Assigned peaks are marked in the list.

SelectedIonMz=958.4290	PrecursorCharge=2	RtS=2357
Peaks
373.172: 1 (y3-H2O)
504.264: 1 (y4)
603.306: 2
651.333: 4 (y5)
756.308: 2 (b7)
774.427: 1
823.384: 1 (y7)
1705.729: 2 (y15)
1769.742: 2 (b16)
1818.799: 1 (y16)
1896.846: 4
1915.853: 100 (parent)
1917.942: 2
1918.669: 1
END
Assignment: PIGDEEDSHLGDFIEDK, 90%
Elemental formula: C82H122N20O33 | Theoretical neutral mass: 1914.8483 Da | Intensity explained: 92% | Bonds covered: 7 of 16 | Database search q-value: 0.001 | From protein: RNA polymerase sigma factor RpoD (rpoD, P52324) | Residues: 549-565 | Observed mass: 1914.843 Da | Termini: one end was not made by the enzyme

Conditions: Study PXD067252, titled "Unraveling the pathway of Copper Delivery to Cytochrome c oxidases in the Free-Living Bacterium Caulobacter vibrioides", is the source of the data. Taxon: Caulobacter vibrioides NA1000. Experimental condition: strain: NA1000; material: whole cells. The digest was prepared with trypsin. Mass spectrometer: timsTOF Pro.